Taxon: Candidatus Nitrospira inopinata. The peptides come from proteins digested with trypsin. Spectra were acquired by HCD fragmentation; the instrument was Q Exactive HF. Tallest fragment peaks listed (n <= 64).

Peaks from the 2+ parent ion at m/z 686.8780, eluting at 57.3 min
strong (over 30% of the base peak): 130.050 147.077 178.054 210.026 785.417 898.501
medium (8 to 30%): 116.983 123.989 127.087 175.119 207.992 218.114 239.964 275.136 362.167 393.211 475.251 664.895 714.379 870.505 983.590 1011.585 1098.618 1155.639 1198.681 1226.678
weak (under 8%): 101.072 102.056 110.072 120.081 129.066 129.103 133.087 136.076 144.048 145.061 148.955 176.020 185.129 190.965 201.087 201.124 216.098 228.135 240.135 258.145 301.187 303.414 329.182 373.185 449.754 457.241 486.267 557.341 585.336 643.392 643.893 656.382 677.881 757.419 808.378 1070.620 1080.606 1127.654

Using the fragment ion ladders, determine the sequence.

The precursor has m/z 686.8780 and charge 2+, which gives a neutral mass of 1371.741 Da.

y-ion series, C-terminus onward, starting at 19.018 (water plus a proton):
y1 147.077: +128.059 = Q
y2 218.114: +71.037 = A
y3 275.136: +57.022 = G
y4 362.167: +87.031 = S
y5 475.251: +113.084 = L/I
Step from the last y ion to MH+: 897.50 = a stretch that the mass alone does not identify

In the b series, reading runs from the N-terminus and begins at a proton (1.007):
b ion 373.185: +372.178 = possibly W + W
b ion 486.267: +113.082 = L/I
b ion 585.336: +99.069 = V
b ion 714.379: +129.043 = E
b ion 785.417: +71.038 = A
b ion 898.501: +113.084 = L/I
b ion 1011.585: +113.084 = L/I
b ion 1098.618: +87.033 = S
b ion 1155.639: +57.021 = G
b ion 1226.678: +71.039 = A
Between the last b ion and the whole peptide (MH+ - H2O): 128.06 = Q

What the steps support is <gap 372.178>LVEALLSGAQ; they leave the rest open. L = Leu or Ile.

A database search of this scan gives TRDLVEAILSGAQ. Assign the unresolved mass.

372.178 = TRD (calculated 372.176)
Whole peptide: calculated 1371.736 Da, measured 1371.741.

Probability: 99%
Labelled peaks: immonium Q = 101.072, immonium E = 102.056, y1-H2O = 129.066, y1-NH3 = 130.050, int. SG = 145.061, y1 = 147.077, int. AI = 185.129, y2-NH3 = 201.087, int. LS = 201.124, int. SGA = 216.098, y2 = 218.114, int. LSG-H2O = 240.135, int. LSG = 258.145, y3 = 275.136, int. LSGA = 329.182, y4 = 362.167, b3 = 373.185, b7^2 = 393.211, b8^2 = 449.754, y5-H2O = 457.241, y5 = 475.251, b4 = 486.267, a5 = 557.341, b5 = 585.336, b6 = 714.379, a7 = 757.419, b7 = 785.417, a8 = 870.505, b8 = 898.501, a9 = 983.590, b9 = 1011.585, a10 = 1070.620, b10-H2O = 1080.606, b10 = 1098.618, b11 = 1155.639, a12 = 1198.681, b12 = 1226.678